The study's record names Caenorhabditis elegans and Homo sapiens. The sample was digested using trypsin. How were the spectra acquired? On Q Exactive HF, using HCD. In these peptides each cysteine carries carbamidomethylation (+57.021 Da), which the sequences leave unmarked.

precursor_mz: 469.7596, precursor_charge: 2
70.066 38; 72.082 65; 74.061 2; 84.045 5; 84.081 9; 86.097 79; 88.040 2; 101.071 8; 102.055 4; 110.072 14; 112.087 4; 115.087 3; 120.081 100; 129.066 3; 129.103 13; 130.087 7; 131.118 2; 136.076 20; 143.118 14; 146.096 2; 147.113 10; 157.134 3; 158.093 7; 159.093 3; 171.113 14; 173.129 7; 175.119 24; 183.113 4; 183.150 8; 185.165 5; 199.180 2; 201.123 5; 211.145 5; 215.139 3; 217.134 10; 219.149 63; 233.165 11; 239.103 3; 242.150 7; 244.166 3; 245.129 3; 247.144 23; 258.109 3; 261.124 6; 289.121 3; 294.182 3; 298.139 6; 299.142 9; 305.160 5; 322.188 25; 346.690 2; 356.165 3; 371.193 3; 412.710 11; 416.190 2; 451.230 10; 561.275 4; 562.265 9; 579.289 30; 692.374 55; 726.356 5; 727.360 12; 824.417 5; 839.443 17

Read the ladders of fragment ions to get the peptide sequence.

Since the precursor at m/z 469.7596 has charge 2+, its neutral mass is 937.505 Da.

y series (read from the C-terminus; start 19.018, water plus a proton):
y1 175.119: +156.101 = R
y2 322.188: +147.069 = F
y3 451.230: +129.042 = E
y4 579.289: +128.059 = Q
y5 692.374: +113.085 = L/I
y6 839.443: +147.069 = F
Step from the last y ion to MH+: 99.07 = V

matched_peptide = VFLQEFR; calculated_mass = 937.502 Da. Note that the steps do not separate L from I.

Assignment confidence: very high
Fragment ions: 72.08 -> imm. V, 84.05 -> imm. E-18, 86.10 -> imm. L/I, 101.07 -> imm. Q, 102.06 -> imm. E, 112.09 -> imm. R-17, 120.08 -> imm. F, 158.09 -> y1-17, 175.12 -> y1, 219.15 -> a2, 242.15 -> LQ internal, 247.14 -> b2, 258.11 -> QE internal, 305.16 -> y2-17, 322.19 -> y2, 346.69 -> y5^2, 371.19 -> LQE internal, 451.23 -> y3, 561.28 -> y4-18, 562.27 -> y4-17, 579.29 -> y4, 692.37 -> y5, 839.44 -> y6